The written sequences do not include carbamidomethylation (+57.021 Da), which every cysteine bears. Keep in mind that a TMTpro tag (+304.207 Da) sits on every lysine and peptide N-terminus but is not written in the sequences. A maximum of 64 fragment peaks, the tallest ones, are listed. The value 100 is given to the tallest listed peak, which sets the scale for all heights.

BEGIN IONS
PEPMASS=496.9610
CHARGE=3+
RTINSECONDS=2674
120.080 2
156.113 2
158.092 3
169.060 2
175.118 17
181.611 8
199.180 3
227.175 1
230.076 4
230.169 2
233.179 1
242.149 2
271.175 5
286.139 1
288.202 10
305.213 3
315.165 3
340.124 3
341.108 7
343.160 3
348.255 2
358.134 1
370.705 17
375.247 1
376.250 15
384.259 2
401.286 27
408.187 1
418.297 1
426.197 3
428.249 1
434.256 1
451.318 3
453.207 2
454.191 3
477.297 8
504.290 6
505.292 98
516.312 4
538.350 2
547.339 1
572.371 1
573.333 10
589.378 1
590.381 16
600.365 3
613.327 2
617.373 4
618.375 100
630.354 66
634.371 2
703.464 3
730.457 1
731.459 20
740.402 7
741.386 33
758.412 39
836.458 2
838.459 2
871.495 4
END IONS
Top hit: AELLQGGDLLR
P(correct): 99%
Modified residues: only the fixed ones
Mass error: -1.4 ppm
Bonds covered: 10 of 10
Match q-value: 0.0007
Protein match: Vesicle transport protein SEC20 (BNIP1, Q12981)
Protein positions: 112-122
Taxon: Homo sapiens
Neutral mass: 1487.861 Da
Order taken from the database: none
Peaks accounted for:
mz,ion
618.38,b3
505.29,b2
630.35,y6
758.41,y7
741.39,y7-NH3
401.29,y3
731.46,b4
175.12,y1
370.71,y7-H2O(2+)
590.38,a3
376.25,b1
573.33,y5
288.20,y2
477.30,a2
740.40,y7-H2O
271.18,y2-NH3
871.50,y8
516.31,y4
230.08,GGD internal
343.16,GGDL internal
199.18,LL-CO internal
703.46,a4
600.37,b3-H2O
305.21,tag ion
158.09,y1-NH3
348.26,a1
242.15,LQ internal
613.33,y6-NH3
384.26,y3-NH3
227.18,LL internal
358.13,QGGD internal
286.14,GDL internal

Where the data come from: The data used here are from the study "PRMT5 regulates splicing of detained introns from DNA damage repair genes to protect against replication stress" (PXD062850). The material is from Homo sapiens. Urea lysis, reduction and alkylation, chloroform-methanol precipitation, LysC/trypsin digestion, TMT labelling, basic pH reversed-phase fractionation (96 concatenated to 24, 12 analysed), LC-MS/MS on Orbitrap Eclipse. The sample: material: Merkel cell carcinoma cells. The peptides result from digestion with trypsin. Mass spectrometer: Orbitrap Eclipse. Fragmentation method: HCD.